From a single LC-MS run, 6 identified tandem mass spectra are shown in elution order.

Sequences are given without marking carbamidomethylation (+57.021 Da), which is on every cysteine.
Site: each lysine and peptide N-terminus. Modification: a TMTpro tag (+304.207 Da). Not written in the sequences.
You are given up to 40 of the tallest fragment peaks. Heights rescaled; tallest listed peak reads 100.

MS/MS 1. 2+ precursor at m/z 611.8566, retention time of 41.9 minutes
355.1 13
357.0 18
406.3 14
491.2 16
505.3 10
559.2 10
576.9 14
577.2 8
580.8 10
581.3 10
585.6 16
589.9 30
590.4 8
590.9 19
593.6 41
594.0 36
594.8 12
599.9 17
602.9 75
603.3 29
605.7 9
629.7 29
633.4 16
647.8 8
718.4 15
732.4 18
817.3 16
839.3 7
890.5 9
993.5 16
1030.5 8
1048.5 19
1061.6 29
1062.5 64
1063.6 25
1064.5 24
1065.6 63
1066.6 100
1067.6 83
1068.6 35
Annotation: 491.2 y5, 590.4 y6, 718.4 y7, 817.3 y8, 406.3 b1, 505.3 b2, 633.4 b3, 732.4 b4, 890.5 b6, 1048.5 b8, 1030.5 b8-H2O, 602.9 p-H2O 2+
Call: TVQVGTSAR 99%

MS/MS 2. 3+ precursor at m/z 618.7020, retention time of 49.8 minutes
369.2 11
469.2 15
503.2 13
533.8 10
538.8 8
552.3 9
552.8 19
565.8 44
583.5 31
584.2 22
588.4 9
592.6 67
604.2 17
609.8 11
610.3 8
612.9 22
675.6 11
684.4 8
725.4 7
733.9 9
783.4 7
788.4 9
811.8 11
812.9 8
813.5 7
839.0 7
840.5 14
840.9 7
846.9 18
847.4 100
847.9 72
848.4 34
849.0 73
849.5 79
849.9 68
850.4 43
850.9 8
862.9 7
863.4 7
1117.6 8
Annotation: 588.4 y5, 788.4 y7, 1117.6 y10, 369.2 b1 2+, 533.8 b4 2+, 584.2 b5 2+, 684.4 b7 2+, 733.9 b8 2+, 783.4 b9 2+, 840.5 b10 2+, 675.6 b7-H2O 2+, 469.2 y4-H2O or b3 2+, 612.9 p-H2O 3+
Call: KAEETVTVVNR 90%

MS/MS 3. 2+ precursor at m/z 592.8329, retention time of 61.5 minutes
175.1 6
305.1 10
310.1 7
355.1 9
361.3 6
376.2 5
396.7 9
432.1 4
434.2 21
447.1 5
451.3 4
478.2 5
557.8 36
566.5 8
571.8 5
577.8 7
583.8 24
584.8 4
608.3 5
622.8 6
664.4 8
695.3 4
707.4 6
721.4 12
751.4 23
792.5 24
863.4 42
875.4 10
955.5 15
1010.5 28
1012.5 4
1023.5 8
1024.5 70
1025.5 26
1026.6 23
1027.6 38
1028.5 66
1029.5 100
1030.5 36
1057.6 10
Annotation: 175.1 y1, 664.4 y6, 751.4 y7, 434.2 b1, 608.3 b3, 721.4 b4, 792.5 b5, 863.4 b6, 1010.5 b7, 305.1 y2-NH3, 583.8 p-H2O 2+
Call: ESSLAAFR 99%

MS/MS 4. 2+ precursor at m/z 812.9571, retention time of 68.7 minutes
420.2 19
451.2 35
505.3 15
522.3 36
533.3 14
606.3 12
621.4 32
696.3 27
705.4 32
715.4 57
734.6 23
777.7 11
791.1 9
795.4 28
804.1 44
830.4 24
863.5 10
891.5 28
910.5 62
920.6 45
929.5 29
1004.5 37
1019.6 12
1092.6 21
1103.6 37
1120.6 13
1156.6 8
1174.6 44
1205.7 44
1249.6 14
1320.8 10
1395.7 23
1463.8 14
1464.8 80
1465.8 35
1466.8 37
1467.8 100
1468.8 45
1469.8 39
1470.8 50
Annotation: 451.2 y1, 715.4 y3, 830.4 y4, 929.5 y5, 1092.6 y6, 1205.7 y7, 420.2 b1, 533.3 b2, 696.3 b3, 795.4 b4, 910.5 b5, 1174.6 b7, 1156.6 b7-H2O, 505.3 a2, 804.1 p-H2O 2+
Call: DLYVDTYK 99%

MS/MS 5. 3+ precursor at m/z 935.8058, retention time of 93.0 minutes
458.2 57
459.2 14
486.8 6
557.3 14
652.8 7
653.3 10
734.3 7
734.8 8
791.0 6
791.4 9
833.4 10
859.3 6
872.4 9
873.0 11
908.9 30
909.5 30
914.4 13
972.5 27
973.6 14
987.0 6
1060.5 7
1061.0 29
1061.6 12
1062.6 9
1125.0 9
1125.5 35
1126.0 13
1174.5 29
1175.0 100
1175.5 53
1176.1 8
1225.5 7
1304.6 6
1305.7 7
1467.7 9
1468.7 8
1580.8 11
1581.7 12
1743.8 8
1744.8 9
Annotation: 458.2 y4, 557.3 y5, 833.4 y7, 1225.5 y10, 972.5 y16 2+, 1304.6 b9, 652.8 b9 2+, 1467.7 b10, 734.8 b10 2+, 1580.8 b11, 791.4 b11 2+, 1743.8 b12, 872.4 b12 2+, 987.0 b14 2+, 1061.0 b15 2+, 1125.5 b16 2+, 1175.0 b17 2+, 1061.6 y18-H2O 2+, 459.2 y4 isotope, 1468.7 b10 isotope, 1581.7 b11 isotope, 1744.8 b12 isotope
Call: FVDPVDQQAYLYTQFEVPDAR 90%

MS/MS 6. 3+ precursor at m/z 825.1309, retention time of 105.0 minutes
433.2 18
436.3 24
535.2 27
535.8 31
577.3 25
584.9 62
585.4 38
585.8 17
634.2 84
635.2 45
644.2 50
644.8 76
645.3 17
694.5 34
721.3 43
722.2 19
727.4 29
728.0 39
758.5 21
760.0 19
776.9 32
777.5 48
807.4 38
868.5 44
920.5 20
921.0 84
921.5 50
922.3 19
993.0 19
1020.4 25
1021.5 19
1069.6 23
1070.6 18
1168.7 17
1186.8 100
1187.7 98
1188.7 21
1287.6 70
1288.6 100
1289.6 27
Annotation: 577.3 y5, 634.2 y6, 721.3 y7, 921.5 y9, 1020.4 y10, 1287.6 y13, 644.8 y13 2+, 758.5 b4, 436.3 b5 2+, 1186.8 b8, 727.4 b11 2+, 776.9 b12 2+, 921.0 b15 2+, 993.0 b17 2+, 1069.6 b7-H2O, 1168.7 b8-H2O, 635.2 y6 isotope, 722.2 y7 isotope, 922.3 y9 isotope, 1021.5 y10 isotope
Call: LLLNLESVPGIVSLSGSEADR 90%

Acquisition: The sample was obtained from Streptomyces formicae. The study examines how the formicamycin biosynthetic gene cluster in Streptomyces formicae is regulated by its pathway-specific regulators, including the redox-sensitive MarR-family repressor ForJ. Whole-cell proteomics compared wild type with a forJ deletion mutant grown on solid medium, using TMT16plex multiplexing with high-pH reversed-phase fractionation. Sample details: material: whole-cell biomass; medium: SFM agar; time: 5 days growth. The sample was digested using trypsin. Peptides were fragmented with CID and the spectra were recorded on Orbitrap Eclipse. Fragment m/z values are accurate only to about 0.5.